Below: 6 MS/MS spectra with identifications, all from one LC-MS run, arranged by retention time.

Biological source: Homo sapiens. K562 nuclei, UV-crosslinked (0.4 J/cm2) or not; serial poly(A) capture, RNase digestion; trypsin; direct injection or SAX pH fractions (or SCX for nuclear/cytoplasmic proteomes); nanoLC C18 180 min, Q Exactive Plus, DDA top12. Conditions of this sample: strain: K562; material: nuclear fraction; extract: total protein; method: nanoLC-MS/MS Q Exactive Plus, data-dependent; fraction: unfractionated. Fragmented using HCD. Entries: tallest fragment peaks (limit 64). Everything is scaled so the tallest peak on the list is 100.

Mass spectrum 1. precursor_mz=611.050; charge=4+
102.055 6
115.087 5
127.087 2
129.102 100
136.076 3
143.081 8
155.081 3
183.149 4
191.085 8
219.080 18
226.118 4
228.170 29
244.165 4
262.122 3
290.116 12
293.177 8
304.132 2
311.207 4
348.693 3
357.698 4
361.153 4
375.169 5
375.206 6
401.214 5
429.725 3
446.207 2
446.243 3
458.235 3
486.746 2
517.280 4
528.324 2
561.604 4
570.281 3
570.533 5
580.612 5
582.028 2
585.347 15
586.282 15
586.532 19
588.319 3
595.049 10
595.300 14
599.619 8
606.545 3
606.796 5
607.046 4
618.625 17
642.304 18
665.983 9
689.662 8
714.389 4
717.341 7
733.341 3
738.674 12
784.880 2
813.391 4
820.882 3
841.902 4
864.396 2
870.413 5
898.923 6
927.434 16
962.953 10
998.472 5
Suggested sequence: VKM(ox)AAAGGGGGGGRYYGGGSEGGRAPK (firm)
Modified residues: oxidation on M3
Formula: C101H161N35O34S
Cleavages seen: 19 of 26
Protein match: Heterogeneous nuclear ribonucleoprotein L (HNRNPL, P14866)
Fragment annotation: 102.06 (Imm-E); 115.09 (AA-CO internal); 129.10 (y1-H2O); 136.08 (Imm-Y); 143.08 (AA internal); 191.09 (M(ox)A-CO internal); 219.08 (M(ox)A internal); 228.17 (b2); 244.17 (y2); 290.12 (M(ox)AA internal); 293.18 (y6²⁺); 311.21 (b3-CH4SO); 348.69 (y7-H2O²⁺); 357.70 (y7²⁺); 361.15 (M(ox)AAA internal); 375.21 (b3); 401.21 (y8²⁺); 429.73 (y9²⁺); 446.24 (b4); 458.24 (y10²⁺); 486.75 (y11²⁺); 517.28 (b5); 528.32 (y5); 561.60 (y18³⁺); 580.61 (y19³⁺); 585.35 (y6); 586.28 (y26⁴⁺); 586.53 (y26⁴⁺ iso1); 588.32 (b6); 595.05 (parent-CH4SO⁴⁺); 595.30 (parent-CH4SO⁴⁺ iso1); 599.62 (y20³⁺); 606.55 (parent-H2O⁴⁺); 606.80 (parent-NH3⁴⁺); 607.05 (parent-NH3⁴⁺ iso1); 618.63 (y21³⁺); 642.30 (y22³⁺); 665.98 (y23³⁺); 689.66 (y24³⁺); 714.39 (y7); 733.34 (b25³⁺); 738.67 (y25³⁺); 784.88 (y16²⁺); 813.39 (y17²⁺); 820.88 (b19²⁺); 841.90 (y18²⁺); 864.40 (b20²⁺); 870.41 (y19²⁺); 898.92 (y20²⁺); 927.43 (y21²⁺); 962.95 (y22²⁺); 998.47 (y23²⁺)

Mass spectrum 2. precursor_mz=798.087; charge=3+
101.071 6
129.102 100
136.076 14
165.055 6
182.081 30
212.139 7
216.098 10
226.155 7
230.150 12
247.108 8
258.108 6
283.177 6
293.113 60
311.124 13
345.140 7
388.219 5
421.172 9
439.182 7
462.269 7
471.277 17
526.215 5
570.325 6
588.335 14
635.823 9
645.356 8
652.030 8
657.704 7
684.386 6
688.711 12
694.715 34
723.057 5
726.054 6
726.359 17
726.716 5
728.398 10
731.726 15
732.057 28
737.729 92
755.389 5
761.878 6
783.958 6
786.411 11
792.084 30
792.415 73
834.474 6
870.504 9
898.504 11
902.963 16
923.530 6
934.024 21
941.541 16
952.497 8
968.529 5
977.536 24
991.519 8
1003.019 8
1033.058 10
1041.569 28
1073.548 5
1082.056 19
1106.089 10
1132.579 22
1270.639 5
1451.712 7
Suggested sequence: KTSATVGPKAPSGGKKATQASQEY (firm)
Modified residues: none
Formula: C102H170N30O36
Cleavages seen: 16 of 23
Protein match: Histone H2AX (H2AX, P16104)
Fragment annotation: 101.07 (Imm-Q); 136.08 (Imm-Y); 182.08 (y1); 212.14 (b2-H2O); 216.10 (SQ internal); 226.16 (PK internal); 230.15 (b2); 258.11 (QE internal); 283.18 (GPK internal); 293.11 (y2-H2O); 311.12 (y2); 345.14 (SQE internal); 388.22 (b4); 421.17 (y3-H2O); 439.18 (y3); 462.27 (b10-H2O²⁺); 471.28 (b10²⁺); 526.22 (y4); 570.33 (b6-H2O); 588.34 (b6); 645.36 (b7); 684.39 (b15²⁺); 726.36 (y14²⁺); 755.39 (y23³⁺); 761.88 (y15²⁺); 783.96 (b17²⁺); 792.08 (parent-H2O³⁺); 792.42 (parent-NH3³⁺); 834.47 (b18²⁺); 870.50 (b9); 898.50 (b19²⁺); 902.96 (y18²⁺); 923.53 (b10-H2O); 934.02 (b20²⁺); 941.54 (b10); 952.50 (y19²⁺); 968.53 (b21-H2O²⁺); 977.54 (b21²⁺); 1003.02 (y20²⁺); 1033.06 (b22-NH3²⁺); 1041.57 (b22²⁺); 1073.55 (y22-NH3²⁺); 1082.06 (y22²⁺); 1106.09 (b23²⁺); 1132.58 (y23²⁺); 1451.71 (y14)

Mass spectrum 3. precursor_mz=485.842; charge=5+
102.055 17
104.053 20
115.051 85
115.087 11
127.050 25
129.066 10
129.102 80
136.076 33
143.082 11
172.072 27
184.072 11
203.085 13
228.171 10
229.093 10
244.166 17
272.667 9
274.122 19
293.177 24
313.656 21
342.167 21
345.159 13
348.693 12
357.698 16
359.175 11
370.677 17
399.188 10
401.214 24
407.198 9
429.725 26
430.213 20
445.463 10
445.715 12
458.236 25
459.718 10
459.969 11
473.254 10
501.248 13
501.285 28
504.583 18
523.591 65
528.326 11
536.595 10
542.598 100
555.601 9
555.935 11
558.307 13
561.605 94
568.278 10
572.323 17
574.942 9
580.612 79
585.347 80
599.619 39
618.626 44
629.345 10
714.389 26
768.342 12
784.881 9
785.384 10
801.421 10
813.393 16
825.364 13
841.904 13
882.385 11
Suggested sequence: VKMAAAGGGGGGGRYYGGGSEGGRAPK (firm)
Modified residues: none
Formula: C101H161N35O33S
Cleavages seen: 17 of 26
Protein match: Heterogeneous nuclear ribonucleoprotein L (HNRNPL, P14866)
Fragment annotation: 102.06 (Imm-E); 104.05 (Imm-M); 115.05 (GG internal); 115.09 (AA-CO internal); 129.07 (AG internal); 129.10 (y1-H2O); 136.08 (Imm-Y); 143.08 (AA internal); 172.07 (GGG internal); 203.09 (MA internal); 228.17 (b2); 229.09 (GGGG internal); 244.17 (y2); 274.12 (MAA internal); 293.18 (y6²⁺); 345.16 (MAAA internal); 348.69 (y7-H2O²⁺); 357.70 (y7²⁺); 401.21 (y8²⁺); 429.73 (y9²⁺); 458.24 (y10²⁺); 501.29 (b5); 504.58 (y15³⁺); 523.59 (y16³⁺); 528.33 (y5); 542.60 (y17³⁺); 561.61 (y18³⁺); 568.28 (y12²⁺); 572.32 (b6); 580.61 (y19³⁺); 585.35 (y6); 599.62 (y20³⁺); 618.63 (y21³⁺); 629.35 (b7); 714.39 (y7); 784.88 (y16²⁺); 785.38 (y16²⁺ iso1); 801.42 (y8); 813.39 (y17²⁺); 841.90 (y18²⁺)

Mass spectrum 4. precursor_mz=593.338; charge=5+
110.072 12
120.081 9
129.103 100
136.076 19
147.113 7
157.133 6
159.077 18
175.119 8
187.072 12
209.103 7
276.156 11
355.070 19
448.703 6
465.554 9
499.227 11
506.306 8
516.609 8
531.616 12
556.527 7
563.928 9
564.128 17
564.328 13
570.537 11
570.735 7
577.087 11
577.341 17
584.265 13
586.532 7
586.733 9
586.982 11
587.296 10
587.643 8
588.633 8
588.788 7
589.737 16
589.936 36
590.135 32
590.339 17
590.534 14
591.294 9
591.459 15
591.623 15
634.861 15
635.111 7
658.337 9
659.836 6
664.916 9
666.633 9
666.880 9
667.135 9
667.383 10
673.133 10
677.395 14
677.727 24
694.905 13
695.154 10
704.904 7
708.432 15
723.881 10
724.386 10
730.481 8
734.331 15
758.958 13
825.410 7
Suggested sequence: DALKTEFKANAEKTSGSNVKIVKVKKE (good)
Modified residues: none
Formula: C130H224N36O42
Cleavages seen: 9 of 26
Protein match: ATP synthase F(1) complex subunit epsilon, mitochondrial (ATP5F1E, P56381)
Fragment annotation: 120.08 (Imm-F); 159.08 (a2); 187.07 (b2); 276.16 (y2); 506.31 (y14³⁺); 516.61 (b14³⁺); 589.74 (parent-H2O⁵⁺); 589.94 (parent-NH3⁵⁺); 590.14 (parent-NH3⁵⁺ iso1); 590.34 (parent-NH3⁵⁺ iso2); 590.53 (parent-NH3⁵⁺ iso3); 658.34 (b6); 659.84 (b12²⁺); 664.92 (y12²⁺); 677.40 (y19³⁺); 677.73 (y19³⁺ iso1); 708.43 (y13²⁺); 723.88 (b13²⁺); 724.39 (b13²⁺ iso1); 730.48 (y6); 758.96 (y14²⁺)

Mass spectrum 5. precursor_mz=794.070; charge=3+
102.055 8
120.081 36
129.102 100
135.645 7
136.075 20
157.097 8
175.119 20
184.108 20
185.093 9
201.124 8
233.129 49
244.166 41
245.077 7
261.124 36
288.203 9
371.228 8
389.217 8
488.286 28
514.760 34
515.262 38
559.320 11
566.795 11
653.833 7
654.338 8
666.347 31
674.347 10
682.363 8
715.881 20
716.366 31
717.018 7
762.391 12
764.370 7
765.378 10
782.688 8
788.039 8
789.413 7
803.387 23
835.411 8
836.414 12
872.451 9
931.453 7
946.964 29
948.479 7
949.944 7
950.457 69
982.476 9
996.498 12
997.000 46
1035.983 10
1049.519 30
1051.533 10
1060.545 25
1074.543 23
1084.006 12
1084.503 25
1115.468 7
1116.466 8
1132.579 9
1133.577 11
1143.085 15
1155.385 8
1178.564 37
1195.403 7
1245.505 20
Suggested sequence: PYKVTQDELKEVFEDAAEIR (firm)
Modified residues: none
Formula: C106H166N26O36
Cleavages seen: 14 of 19
Protein match: Nucleolin (NCL, P19338)
Fragment annotation: 102.06 (Imm-E); 120.08 (Imm-F); 136.08 (Imm-Y); 175.12 (y1); 201.12 (VT internal); 233.13 (a2); 245.08 (DE internal); 261.12 (b2); 288.20 (y2); 371.23 (ELK internal); 389.22 (b3); 488.29 (b4); 559.32 (y5); 653.83 (y11²⁺); 654.34 (y11²⁺ iso1); 666.35 (b11²⁺); 674.35 (y6); 715.88 (b12²⁺); 789.41 (b13²⁺); 803.39 (y7); 946.96 (b16²⁺); 950.46 (y8); 982.48 (b17²⁺); 996.50 (y17²⁺); 1049.52 (y9); 1051.53 (y18-H2O²⁺); 1060.55 (y18²⁺); 1074.54 (b9); 1133.58 (y19-NH3²⁺); 1178.56 (y10)

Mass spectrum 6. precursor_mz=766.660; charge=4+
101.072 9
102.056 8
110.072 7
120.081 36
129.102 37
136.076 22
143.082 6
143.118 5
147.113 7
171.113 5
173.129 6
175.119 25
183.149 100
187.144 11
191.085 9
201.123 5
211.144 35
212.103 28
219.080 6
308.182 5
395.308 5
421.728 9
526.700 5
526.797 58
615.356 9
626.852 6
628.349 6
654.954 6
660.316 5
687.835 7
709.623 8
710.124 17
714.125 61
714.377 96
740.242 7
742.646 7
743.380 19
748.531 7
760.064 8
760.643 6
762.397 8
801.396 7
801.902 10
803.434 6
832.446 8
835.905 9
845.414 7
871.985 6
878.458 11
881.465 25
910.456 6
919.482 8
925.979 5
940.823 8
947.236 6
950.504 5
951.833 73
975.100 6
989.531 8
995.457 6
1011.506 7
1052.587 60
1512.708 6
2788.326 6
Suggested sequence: PLPNFSSLNLRETNLDSLPLVDTHSKR (good)
Modified residues: none
Formula: C134H219N39O43
Cleavages seen: 12 of 26
Protein match: Vimentin (VIM, P08670)
Fragment annotation: 102.06 (Imm-E); 110.07 (Imm-H); 120.08 (Imm-F); 173.13 (SL-CO internal); 175.12 (y1); 183.15 (a2); 201.12 (SL internal); 211.14 (b2); 212.10 (PN internal); 421.73 (y7²⁺); 526.80 (y9²⁺); 626.85 (y11²⁺); 628.35 (y5); 714.13 (y25⁴⁺); 714.38 (y25⁴⁺ iso1); 743.38 (b7); 762.40 (parent-NH3⁴⁺); 803.43 (y21³⁺); 832.45 (y22³⁺); 881.47 (y23³⁺); 919.48 (y24³⁺); 951.83 (y25³⁺); 989.53 (y26³⁺); 1052.59 (y9)